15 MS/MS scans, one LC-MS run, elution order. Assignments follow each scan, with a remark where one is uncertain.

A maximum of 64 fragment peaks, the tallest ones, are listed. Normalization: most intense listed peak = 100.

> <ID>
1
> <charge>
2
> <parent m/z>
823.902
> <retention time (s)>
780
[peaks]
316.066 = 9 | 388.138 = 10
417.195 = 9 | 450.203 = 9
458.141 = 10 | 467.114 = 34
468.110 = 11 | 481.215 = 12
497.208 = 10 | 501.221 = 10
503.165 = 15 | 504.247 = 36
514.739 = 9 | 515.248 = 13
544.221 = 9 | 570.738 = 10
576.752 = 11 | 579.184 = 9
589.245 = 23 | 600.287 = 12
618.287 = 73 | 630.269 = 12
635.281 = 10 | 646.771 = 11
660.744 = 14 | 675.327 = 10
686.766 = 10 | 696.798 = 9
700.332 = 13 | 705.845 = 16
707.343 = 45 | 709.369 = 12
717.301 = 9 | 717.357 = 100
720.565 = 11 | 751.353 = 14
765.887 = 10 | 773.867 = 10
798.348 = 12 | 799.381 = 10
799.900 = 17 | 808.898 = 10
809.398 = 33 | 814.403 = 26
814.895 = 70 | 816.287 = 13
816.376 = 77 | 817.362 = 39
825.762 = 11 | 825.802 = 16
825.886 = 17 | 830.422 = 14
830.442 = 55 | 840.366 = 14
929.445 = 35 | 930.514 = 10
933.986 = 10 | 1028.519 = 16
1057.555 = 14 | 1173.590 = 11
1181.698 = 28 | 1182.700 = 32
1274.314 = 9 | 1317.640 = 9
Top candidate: ITDSGDQVIVNGSQGR isolated at M+1 - good
Calculated mass: 1644.8067 Da
Bond coverage: 7 of 15
Order taken from the database: I1-S4, G5-D6, G12-R16
Ions assigned: 504.247 [y5] | 618.287 [y6 +N] | 717.357 [y7 +V] | 830.442 [y8 +I] | 1057.555 [y10 +QV] | 417.195 [b4] | 589.245 [b6 +GD] | 717.301 [b7 +Q] | 816.376 [b8 +V] | 929.445 [b9 +I] | 1028.519 [b10 +V] | 600.287 [y6-H2O] | 700.332 [y7-NH3] | 707.343 [y14-H2O++] | 798.348 [b8-H2O] | 814.403 [parent-H2O++] | 814.895 [parent-NH3++]

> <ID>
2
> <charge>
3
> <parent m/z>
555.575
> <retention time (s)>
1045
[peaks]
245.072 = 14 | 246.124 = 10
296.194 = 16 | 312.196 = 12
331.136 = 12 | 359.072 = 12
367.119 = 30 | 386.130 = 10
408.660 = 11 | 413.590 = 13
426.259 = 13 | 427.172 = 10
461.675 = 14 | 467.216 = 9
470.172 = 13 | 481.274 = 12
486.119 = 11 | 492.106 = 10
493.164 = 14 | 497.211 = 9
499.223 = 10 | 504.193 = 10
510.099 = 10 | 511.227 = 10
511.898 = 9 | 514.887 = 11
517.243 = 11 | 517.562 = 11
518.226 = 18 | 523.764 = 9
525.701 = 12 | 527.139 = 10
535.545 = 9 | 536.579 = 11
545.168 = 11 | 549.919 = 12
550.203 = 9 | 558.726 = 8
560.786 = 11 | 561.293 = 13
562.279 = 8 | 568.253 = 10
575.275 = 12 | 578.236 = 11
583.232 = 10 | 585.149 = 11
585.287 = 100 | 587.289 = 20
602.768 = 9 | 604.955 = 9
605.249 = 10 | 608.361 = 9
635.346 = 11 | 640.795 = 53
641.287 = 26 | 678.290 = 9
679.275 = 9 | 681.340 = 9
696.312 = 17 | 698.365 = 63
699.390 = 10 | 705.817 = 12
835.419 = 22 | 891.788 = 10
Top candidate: DGTE(-18.01)C(+57.02)GIDHIC(+57.02)IHR - speculative
Ions assigned: 585.287 [y4] | 698.365 [y5 +I] | 835.419 [y6 +H] | 560.786 [y9++ +GID] | 640.795 [y10++ +C(+57.02)] | 696.312 [y11++ +E(-18.01)] | 545.168 [b5] | 568.253 [y4-NH3] | 681.340 [y5-NH3] | 467.216 [y7-NH3++] | 523.764 [y8-NH3++] | 367.119 [b4-H2O] | 561.293 [y9++ 13C]

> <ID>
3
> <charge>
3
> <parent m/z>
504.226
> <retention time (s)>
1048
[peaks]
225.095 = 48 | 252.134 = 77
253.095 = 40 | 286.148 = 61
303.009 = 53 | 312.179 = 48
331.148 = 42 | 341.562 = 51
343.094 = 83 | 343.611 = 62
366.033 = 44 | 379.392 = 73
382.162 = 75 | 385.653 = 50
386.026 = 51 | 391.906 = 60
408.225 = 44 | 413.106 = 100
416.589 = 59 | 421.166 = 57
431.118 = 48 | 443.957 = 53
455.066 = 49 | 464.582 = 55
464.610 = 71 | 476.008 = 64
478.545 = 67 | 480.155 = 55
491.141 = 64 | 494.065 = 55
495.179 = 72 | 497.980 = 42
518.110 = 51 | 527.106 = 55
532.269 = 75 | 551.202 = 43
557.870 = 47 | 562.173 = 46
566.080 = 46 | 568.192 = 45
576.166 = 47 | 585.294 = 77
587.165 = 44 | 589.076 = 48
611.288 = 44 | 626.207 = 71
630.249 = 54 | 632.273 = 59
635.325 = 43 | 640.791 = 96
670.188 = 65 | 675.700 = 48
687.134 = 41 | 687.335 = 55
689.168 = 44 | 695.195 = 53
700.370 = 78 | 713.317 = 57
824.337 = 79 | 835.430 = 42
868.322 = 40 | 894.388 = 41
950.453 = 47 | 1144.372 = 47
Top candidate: TEC(+57.02)GIDHIC(+57.02)IHR - fair
Ions assigned: 312.179 [y2 +HR] | 585.294 [y4 +C(+57.02)I] | 835.430 [y6 +HI] | 950.453 [y7 +D] | 532.269 [y8++ +I] | 640.791 [y10++ +C(+57.02)G] | 408.225 [y3-NH3] | 632.273 [y10-NH3++]

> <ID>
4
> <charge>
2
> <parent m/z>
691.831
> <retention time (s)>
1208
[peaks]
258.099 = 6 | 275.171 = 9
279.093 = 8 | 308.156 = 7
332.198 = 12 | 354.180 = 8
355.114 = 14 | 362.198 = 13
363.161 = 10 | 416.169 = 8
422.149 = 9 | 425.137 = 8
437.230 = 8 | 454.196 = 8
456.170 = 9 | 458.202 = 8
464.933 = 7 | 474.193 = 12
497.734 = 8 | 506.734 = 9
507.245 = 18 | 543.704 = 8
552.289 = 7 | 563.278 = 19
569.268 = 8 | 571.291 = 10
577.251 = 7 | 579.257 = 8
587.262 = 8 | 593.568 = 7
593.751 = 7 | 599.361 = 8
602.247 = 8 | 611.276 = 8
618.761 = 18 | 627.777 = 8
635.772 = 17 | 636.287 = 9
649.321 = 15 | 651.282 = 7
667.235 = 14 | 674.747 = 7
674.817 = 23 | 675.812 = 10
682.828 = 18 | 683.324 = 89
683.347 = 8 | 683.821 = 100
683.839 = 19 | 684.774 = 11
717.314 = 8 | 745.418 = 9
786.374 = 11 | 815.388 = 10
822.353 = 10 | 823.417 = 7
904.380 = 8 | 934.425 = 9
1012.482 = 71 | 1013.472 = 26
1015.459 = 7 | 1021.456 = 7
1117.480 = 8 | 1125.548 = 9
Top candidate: QELPEHWTNTK - good
Calculated mass: 1381.6626 Da
Bond coverage: 5 of 10
Order taken from the database: Q1-E2, P4-E5, W7-T8, N9-K11
Ions assigned: 362.198 [y3 +NTK] | 649.321 [y5 +WT] | 786.374 [y6 +H] | 506.734 [y8++ +PE] | 1125.548 [y9 +L] | 563.278 [y9++] | 1021.456 [b8] | 497.734 [y8-H2O++] | 717.314 [b6-NH3] | 1117.480 [b9-H2O] | 682.828 [parent-H2O++] | 651.282 [internal PEHWT]

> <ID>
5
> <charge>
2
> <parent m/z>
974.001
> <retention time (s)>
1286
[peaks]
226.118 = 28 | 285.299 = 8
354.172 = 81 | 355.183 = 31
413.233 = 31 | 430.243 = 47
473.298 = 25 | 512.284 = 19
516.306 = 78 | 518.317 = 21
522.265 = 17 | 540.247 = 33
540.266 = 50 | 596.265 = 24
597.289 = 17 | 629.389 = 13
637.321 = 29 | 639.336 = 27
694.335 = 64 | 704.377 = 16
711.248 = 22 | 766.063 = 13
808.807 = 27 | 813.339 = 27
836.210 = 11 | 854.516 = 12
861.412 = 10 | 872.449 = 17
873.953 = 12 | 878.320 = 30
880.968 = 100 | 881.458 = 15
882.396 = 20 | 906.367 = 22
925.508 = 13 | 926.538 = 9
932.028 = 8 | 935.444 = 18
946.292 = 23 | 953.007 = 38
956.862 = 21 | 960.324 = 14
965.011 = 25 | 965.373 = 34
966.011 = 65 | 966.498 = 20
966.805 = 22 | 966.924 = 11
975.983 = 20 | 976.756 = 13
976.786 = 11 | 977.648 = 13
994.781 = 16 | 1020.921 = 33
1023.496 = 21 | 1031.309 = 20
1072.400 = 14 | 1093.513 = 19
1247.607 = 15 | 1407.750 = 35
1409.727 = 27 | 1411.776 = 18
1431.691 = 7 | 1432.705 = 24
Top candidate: VSPQQPGPSGSAPQLPKTK(+43.01) - speculative; VSPQQPGPSGSAPQLPK(+43.01)TK - speculative
Localization is not certain.
Ions assigned (first sequence): 516.306 [y4] | 629.389 [y5 +L] | 1407.750 [y14] | 704.377 [y14++] | 880.968 [y17++ +PQQ] | 540.266 [b5] | 637.321 [b6 +P] | 694.335 [b7 +G] | 935.444 [b10 +PSG] | 1093.513 [b12 +SA] | 1431.691 [b15 +PQL] | 872.449 [y17-NH3++] | 522.265 [b5-H2O] | 965.011 [parent-H2O++] | 354.172 [internal PQQ]

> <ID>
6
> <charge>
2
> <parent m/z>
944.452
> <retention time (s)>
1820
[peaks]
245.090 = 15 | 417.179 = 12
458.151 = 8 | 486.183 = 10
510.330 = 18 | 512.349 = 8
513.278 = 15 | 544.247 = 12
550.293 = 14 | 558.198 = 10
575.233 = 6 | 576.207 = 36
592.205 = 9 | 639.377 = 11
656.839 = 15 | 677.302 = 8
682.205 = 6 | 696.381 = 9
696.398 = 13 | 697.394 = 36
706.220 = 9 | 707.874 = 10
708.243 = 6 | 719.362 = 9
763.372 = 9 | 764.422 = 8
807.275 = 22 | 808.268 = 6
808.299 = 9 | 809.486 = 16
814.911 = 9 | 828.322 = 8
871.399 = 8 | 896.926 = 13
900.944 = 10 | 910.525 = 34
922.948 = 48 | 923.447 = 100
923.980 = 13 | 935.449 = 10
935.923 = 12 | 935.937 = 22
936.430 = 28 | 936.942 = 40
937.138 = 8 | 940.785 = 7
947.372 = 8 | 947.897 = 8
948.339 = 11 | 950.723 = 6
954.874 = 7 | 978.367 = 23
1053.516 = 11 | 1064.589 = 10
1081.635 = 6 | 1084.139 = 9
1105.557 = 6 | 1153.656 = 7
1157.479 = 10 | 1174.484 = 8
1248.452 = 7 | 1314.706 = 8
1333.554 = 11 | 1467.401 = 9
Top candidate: SEEETC(+57.02)AK(+43.01)TLGEHIIK - good
Calculated mass: 1886.9044 Da
Bond coverage: 9 of 15
Order taken from the database: E2-T5, C6-A7, H13-I15
Ions assigned: 510.330 [y4] | 639.377 [y5 +E] | 696.398 [y6 +G] | 809.486 [y7 +L] | 910.525 [y8 +T] | 1081.635 [y9 +K(+43.01)] | 656.839 [y11++ +C(+57.02)A] | 900.944 [y15++] | 576.207 [b5] | 807.275 [b7 +C(+57.02)A] | 978.367 [b8 +K(+43.01)] | 871.399 [b15++] | 1064.589 [y9-NH3] | 763.372 [y13-NH3++] | 558.198 [b5-H2O] | 1174.484 [b10-H2O] | 935.449 [parent-H2O++] | 935.937 [parent-NH3++]

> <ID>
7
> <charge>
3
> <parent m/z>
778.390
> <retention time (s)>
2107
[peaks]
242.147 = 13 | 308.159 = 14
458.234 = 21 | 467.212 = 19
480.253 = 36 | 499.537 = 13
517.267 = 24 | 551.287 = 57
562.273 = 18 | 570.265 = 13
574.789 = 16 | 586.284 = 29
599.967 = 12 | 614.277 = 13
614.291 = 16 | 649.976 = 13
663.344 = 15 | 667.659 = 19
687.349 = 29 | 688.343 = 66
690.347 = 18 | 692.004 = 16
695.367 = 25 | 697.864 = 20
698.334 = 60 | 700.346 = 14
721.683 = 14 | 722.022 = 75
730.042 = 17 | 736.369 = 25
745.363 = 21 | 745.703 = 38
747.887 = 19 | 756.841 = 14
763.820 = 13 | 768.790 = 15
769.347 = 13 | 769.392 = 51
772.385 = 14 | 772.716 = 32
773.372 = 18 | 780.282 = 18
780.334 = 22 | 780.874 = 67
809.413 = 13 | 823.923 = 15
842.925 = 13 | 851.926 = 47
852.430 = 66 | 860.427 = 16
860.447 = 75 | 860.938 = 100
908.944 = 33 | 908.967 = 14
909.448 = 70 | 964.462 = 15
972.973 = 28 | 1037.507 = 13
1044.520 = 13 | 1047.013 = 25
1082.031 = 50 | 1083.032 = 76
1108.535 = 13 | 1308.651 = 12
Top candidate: AVAFQN(-17.03)PQTHVIENLHAAAYR - tentative; AVAFQNPQ(-17.03)THVIENLHAAAYR - speculative
Localization is not certain.
Ions assigned (first sequence): 480.253 [y4] | 551.287 [y5 +A] | 688.343 [y6 +H] | 458.234 [y8++ +NL] | 1044.520 [y9 +E] | 747.887 [y13++] | 860.447 [y15++ +PQ] | 908.967 [y16++ +N(-17.03)] | 972.973 [y17++ +Q] | 1082.031 [y19++ +AF] | 242.147 [b3 +AVA] | 517.267 [b5 +FQ] | 614.291 [b6 +N(-17.03)] | 851.926 [y15-NH3++] | 964.462 [y17-NH3++] | 1037.507 [y18-H2O++] | 772.385 [parent-H2O+++] | 772.716 [parent-NH3+++] | 852.430 [y15-NH3++ 13C]

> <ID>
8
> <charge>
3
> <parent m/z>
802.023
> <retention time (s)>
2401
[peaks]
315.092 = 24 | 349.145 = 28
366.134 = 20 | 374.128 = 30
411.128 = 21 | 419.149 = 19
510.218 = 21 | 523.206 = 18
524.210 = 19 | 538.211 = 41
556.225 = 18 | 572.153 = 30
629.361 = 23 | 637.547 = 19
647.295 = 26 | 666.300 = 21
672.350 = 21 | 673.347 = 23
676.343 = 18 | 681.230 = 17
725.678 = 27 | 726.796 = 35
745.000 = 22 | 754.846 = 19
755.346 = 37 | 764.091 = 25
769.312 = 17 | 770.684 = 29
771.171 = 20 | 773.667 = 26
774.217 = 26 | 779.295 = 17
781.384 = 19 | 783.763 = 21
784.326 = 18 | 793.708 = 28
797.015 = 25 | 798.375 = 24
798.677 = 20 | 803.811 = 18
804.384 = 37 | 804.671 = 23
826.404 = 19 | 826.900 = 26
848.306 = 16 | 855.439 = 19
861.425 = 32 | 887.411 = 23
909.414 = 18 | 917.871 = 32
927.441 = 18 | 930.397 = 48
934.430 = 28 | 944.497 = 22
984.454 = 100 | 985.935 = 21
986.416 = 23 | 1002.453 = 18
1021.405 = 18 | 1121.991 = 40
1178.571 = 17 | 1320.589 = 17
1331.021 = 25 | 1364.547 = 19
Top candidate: GDTYTC(+57.02)VVMHEALHNHYTQK - good
Calculated mass: 2403.0736 Da
Bond coverage: 7 of 19
Order taken from the database: G1-Y4, C6-V7, M9-A12, H14-N15, H16-K20
Ions assigned: 676.343 [y5] | 927.441 [y7 +HN] | 754.846 [y12++] | 804.384 [y13++ +V] | 984.454 [y16++ +TC(+57.02)V] | 538.211 [b5] | 1364.547 [b12] | 909.414 [y7-H2O] | 419.149 [b4-H2O] | 779.295 [b7-H2O] | 510.218 [a5]

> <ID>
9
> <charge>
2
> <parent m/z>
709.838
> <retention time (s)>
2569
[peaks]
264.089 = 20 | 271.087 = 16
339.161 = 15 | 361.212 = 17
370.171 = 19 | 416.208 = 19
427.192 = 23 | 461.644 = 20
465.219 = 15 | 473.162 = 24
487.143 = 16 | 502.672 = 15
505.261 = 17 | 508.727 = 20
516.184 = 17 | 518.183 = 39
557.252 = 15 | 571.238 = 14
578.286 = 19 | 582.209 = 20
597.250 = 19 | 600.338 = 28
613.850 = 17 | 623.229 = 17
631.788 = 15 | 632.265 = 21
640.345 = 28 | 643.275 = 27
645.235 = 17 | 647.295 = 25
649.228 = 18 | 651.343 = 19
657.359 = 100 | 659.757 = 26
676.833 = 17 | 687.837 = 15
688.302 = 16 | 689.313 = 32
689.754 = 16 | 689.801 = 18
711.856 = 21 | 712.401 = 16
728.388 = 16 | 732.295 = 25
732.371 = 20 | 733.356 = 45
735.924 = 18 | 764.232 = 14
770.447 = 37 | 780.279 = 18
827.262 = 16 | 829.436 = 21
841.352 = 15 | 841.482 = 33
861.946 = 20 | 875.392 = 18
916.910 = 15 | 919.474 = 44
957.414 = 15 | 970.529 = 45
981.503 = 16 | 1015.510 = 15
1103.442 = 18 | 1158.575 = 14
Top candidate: MMADEALGS(-18.01)GLVSR - speculative; MMADEALGSGLVS(-18.01)R - speculative
Localization is not certain.
Ions assigned (first sequence): 361.212 [y3 +VSR] | 600.338 [y6 +S(-18.01)GL] | 657.359 [y7 +G] | 770.447 [y8 +L] | 841.482 [y9 +A] | 970.529 [y10 +E] | 649.228 [b6] | 640.345 [y7-NH3]

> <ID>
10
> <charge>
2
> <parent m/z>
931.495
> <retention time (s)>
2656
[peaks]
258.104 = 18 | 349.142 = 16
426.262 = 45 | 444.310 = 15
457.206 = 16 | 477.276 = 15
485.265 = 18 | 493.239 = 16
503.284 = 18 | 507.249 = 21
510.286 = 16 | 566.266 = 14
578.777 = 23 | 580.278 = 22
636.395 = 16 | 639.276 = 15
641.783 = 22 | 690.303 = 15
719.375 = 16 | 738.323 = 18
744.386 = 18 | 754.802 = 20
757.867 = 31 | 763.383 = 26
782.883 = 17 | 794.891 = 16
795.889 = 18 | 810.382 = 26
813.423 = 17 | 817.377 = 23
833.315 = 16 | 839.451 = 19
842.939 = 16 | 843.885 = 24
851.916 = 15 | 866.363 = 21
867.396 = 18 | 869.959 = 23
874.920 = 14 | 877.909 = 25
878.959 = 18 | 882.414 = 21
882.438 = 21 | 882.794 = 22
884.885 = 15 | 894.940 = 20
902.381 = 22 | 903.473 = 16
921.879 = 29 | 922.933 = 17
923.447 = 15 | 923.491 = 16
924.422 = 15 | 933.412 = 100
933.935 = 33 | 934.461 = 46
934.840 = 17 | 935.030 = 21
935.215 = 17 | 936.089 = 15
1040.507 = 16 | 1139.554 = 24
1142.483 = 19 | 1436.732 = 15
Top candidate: PSLKPLSVSYDQATSLR - fair
Ions assigned: 1040.507 [y9] | 1139.554 [y10 +V] | 1436.732 [y13 +PLS] | 839.451 [y15++ +LK] | 426.262 [b4] | 636.395 [b6 +PL] | 744.386 [b14++]

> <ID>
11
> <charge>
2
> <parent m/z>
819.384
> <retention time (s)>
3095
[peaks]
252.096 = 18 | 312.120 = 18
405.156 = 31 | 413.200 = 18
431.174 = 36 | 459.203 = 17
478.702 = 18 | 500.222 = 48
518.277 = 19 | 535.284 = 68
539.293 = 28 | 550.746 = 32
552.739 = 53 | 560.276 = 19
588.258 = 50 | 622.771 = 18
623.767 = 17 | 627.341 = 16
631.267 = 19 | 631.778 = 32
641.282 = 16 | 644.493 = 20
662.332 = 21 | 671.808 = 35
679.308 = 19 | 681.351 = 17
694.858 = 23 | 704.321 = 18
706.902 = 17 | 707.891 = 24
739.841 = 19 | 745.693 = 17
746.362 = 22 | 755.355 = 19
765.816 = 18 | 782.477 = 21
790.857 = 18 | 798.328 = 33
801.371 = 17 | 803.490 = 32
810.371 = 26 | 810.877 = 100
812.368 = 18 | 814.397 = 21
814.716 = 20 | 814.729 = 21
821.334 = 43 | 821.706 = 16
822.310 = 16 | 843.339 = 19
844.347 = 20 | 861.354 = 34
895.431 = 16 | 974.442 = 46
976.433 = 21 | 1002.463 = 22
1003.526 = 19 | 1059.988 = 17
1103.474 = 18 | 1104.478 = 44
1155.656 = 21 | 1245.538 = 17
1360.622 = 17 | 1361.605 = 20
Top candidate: RPMDMETIEASVMK - fair
Ions assigned: 535.284 [y5] | 500.222 [b4] | 631.267 [b5 +M] | 861.354 [b7 +ET] | 431.174 [b7++] | 974.442 [b8 +I] | 1103.474 [b9 +E] | 1360.622 [b12 +ASV] | 843.339 [b7-H2O] | 844.347 [b7-NH3] | 622.771 [b11-NH3++] | 671.808 [b12-H2O++] | 810.371 [parent-H2O++] | 810.877 [parent-NH3++]

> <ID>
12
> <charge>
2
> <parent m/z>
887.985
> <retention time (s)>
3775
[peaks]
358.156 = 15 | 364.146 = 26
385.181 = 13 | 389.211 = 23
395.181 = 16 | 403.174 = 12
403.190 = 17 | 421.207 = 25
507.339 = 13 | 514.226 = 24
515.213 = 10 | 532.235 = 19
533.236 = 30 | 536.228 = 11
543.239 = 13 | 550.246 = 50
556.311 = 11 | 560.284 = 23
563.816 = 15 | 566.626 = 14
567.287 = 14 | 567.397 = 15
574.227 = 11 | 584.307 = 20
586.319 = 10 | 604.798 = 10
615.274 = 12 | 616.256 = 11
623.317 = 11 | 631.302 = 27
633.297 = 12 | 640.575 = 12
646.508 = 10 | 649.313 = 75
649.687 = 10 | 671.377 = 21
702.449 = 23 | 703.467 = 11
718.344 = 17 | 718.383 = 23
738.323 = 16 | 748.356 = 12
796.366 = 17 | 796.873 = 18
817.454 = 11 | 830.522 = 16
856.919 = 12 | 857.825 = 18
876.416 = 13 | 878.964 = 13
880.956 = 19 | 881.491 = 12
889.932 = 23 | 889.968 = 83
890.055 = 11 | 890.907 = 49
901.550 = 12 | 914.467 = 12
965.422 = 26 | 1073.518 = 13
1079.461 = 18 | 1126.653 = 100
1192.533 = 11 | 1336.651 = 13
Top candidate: SVFSEVPQAQPVLVFK - good
Calculated mass: 1773.9665 Da
Bond coverage: 5 of 15
Order taken from the database: S1-S4, P7-Q8, A9-Q10, P11-K16
Ions assigned: 702.449 [y6] | 901.550 [y8 +AQ] | 1126.653 [y10 +PQ] | 421.207 [b4] | 550.246 [b5 +E] | 649.313 [b6 +V] | 1073.518 [b10] | 403.190 [b4-H2O] | 532.235 [b5-H2O] | 631.302 [b6-H2O] | 364.146 [internal FSE]

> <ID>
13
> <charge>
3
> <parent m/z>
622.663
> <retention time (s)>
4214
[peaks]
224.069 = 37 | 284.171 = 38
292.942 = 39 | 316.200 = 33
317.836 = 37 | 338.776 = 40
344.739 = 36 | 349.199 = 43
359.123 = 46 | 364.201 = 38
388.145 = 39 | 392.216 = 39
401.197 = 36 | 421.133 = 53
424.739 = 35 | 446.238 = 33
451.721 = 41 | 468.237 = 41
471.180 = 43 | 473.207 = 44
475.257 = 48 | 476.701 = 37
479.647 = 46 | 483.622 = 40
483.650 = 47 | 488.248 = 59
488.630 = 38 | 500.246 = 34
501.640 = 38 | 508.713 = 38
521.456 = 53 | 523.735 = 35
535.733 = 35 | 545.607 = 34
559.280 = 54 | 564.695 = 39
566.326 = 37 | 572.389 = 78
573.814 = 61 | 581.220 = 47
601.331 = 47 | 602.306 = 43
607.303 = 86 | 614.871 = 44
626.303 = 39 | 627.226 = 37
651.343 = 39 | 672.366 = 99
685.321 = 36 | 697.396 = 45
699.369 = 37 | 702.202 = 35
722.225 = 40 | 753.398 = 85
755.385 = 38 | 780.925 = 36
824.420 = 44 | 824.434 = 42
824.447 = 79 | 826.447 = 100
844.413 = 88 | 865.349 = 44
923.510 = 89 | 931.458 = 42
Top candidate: PNIYAIGDVVAGPMLAHK - good
Calculated mass: 1864.9869 Da
Bond coverage: 8 of 17
Order taken from the database: P1-Y4, G7-D8, G12-A16, H17-K18
Ions assigned: 284.171 [y2 +HK] | 753.398 [y7] | 824.447 [y8 +A] | 923.510 [y9 +V] | 488.248 [b4] | 559.280 [b5 +A] | 672.366 [b6 +I] | 844.413 [b8 +GD]

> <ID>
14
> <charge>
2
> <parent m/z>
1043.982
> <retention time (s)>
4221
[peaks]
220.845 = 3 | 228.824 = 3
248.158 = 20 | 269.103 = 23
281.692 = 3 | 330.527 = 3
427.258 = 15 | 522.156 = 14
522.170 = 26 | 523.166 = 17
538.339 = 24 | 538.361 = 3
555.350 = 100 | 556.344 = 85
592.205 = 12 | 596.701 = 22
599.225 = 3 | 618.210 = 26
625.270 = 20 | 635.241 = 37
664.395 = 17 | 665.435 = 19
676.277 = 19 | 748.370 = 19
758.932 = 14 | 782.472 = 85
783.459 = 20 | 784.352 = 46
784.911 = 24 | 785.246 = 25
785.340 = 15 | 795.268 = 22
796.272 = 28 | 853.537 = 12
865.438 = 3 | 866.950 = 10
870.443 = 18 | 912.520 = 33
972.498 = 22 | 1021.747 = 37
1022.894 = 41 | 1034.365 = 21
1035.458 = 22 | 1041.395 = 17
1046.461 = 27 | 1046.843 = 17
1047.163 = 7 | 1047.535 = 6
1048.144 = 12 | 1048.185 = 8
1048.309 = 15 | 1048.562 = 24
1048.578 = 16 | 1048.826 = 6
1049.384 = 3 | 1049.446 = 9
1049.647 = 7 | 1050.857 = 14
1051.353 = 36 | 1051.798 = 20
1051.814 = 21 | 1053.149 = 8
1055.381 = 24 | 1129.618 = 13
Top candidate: unknown

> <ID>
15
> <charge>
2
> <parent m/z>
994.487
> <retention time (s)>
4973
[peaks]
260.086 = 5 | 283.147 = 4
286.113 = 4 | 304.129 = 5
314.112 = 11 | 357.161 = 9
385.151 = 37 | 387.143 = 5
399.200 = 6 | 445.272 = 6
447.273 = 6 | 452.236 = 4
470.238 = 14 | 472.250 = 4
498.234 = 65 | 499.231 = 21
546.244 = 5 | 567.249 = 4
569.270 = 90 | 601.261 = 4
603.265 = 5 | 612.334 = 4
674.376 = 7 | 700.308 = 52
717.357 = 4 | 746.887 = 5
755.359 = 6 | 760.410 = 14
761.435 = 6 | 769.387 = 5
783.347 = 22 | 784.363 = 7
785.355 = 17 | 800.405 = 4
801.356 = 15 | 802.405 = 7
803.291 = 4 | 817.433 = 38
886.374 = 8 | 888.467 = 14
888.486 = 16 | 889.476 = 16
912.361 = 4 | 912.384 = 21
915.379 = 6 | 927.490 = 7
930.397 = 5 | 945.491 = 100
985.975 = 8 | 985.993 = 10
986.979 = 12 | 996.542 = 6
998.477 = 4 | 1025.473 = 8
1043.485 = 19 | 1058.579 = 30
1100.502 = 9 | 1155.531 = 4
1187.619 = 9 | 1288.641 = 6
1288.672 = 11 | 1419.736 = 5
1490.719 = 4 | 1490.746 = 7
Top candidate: C(+39.99)IGAIAMTELGAGSDLQGIK - fair
Ions assigned: 445.272 [y4] | 760.410 [y7 +SDL] | 817.433 [y8 +G] | 888.486 [y9 +A] | 945.491 [y10 +G] | 1058.579 [y11 +L] | 1187.619 [y12 +E] | 1288.672 [y13 +T] | 1490.746 [y15 +AM] | 802.405 [y16++ +I] | 314.112 [b3 +C(+39.99)IG] | 385.151 [b4 +A] | 498.234 [b5 +I] | 569.270 [b6 +A] | 700.308 [b7 +M] | 801.356 [b8 +T] | 930.397 [b9 +E] | 1043.485 [b10 +L] | 1100.502 [b11 +G] | 800.405 [y8-NH3] | 927.490 [y10-H2O] | 783.347 [b8-H2O] | 912.384 [b9-H2O] | 1025.473 [b10-H2O] | 470.238 [a5] | 985.975 [parent-NH3++] | 260.086 [internal GSD] | 304.129 [internal AMT]

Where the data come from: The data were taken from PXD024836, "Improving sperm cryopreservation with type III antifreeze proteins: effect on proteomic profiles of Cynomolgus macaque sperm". The study asks how antifreeze protein III (AFP III) protects cynomolgus macaque sperm during cryopreservation. Sperm proteomes of three groups were compared: fresh sperm, sperm frozen-thawed without AFP III, and sperm frozen-thawed with 0.1 µg/ml AFP III. Conditions of this sample: organism: Macaca fascicularis; material: sperm. Proteolysis was carried out with trypsin. Source instrument: timsTOF Pro.